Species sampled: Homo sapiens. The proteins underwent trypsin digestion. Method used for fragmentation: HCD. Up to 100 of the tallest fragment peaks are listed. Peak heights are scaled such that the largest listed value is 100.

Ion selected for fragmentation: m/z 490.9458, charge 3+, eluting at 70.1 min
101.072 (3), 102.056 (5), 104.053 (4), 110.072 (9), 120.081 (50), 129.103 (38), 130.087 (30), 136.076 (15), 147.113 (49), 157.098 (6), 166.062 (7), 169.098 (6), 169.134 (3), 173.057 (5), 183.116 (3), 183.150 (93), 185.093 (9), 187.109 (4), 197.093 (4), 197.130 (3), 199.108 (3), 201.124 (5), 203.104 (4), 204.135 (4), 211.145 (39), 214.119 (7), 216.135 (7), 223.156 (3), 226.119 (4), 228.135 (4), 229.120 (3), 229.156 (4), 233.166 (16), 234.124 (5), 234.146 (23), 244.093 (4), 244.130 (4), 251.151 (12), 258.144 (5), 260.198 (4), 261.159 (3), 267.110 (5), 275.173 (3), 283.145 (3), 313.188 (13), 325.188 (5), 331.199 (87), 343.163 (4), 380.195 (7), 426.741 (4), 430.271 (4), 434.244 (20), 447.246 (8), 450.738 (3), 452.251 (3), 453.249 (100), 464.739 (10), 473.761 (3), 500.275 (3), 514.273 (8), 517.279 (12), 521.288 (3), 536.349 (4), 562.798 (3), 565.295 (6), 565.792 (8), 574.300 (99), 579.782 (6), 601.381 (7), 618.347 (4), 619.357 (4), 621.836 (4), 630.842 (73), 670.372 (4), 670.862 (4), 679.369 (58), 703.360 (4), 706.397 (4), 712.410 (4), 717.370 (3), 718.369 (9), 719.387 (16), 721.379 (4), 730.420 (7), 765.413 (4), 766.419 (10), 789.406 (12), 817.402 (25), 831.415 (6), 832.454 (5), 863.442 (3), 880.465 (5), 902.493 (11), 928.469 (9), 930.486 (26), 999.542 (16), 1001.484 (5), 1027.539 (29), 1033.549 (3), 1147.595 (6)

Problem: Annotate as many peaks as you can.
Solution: y1 +K = 147.11, y2 +S = 234.15, y3 +P = 331.20, y4 +V = 430.27, y9 2+ = 473.76, y10 +S = 1033.55, y10 2+ = 517.28, y11 +N = 1147.60, y11 2+ = 574.30, y12 2+ +I = 630.84, y13 2+ +P = 679.37, y13 3+ = 453.25, b2 +LP = 211.15, y1-H2O = 129.10, y1-NH3 = 130.09, y2-H2O = 216.14, y3-H2O = 313.19, y3-H2O 2+ = 157.10, y11-H2O 2+ = 565.30, y11-NH3 2+ = 565.79, y12-H2O 2+ = 621.84, y13-NH3 2+ = 670.86, b9-NH3 2+ = 447.25, a2 = 183.15, int VP-CO = 169.13, int PS = 185.09, int VP = 197.13, int IN = 228.14, int PIN = 325.19, M immonium = 104.05

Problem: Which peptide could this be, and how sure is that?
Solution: LPINSTRAGMVPSK
Probability: 99%